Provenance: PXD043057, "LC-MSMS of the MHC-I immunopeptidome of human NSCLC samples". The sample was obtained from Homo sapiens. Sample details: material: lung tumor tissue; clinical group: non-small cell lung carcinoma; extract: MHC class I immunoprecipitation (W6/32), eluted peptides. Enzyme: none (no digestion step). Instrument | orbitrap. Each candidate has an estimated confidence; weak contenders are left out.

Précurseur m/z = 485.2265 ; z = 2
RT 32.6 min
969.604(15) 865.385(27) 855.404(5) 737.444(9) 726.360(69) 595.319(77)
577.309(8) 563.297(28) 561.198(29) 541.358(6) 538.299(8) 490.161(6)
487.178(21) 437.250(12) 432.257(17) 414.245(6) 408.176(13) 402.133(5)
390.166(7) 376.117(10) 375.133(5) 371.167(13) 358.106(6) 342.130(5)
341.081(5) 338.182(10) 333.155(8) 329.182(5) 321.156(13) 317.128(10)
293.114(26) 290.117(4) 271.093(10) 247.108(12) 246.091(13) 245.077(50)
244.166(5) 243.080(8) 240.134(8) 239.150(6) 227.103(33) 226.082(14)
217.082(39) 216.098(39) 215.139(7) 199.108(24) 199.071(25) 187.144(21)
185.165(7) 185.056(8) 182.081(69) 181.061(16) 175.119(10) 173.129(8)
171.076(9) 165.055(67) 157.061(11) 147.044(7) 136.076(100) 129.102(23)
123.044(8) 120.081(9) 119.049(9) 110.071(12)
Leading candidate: NEMGTVRY - secure
Modifications: none | Theoretical neutral mass: 968.4386 Da | Precursor error: -0.1 ppm | Share of listed intensity explained: 38% | Cleavages seen: 7 of 7 | Organism: Homo sapiens
What each peak is: 136.076 is imm. Y; 182.081 is y1; 216.098 is a2; 226.082 is b2-H2O; 290.117 is MGT internal; 321.156 is y2-NH3; 338.182 is y2; 358.106 is b3-NH3; 375.133 is b3; 414.245 is GTVR internal; 437.250 is y3; 538.299 is y4; 577.309 is y5-H2O; 595.319 is y5; 726.360 is y6; 855.404 is y7
Probably co-isolated: DEMNAPEY (2+, m/z 484.69): 245.077 is b2; 376.117 is b3; 408.176 is y3; 490.161 is b4; 561.198 is b5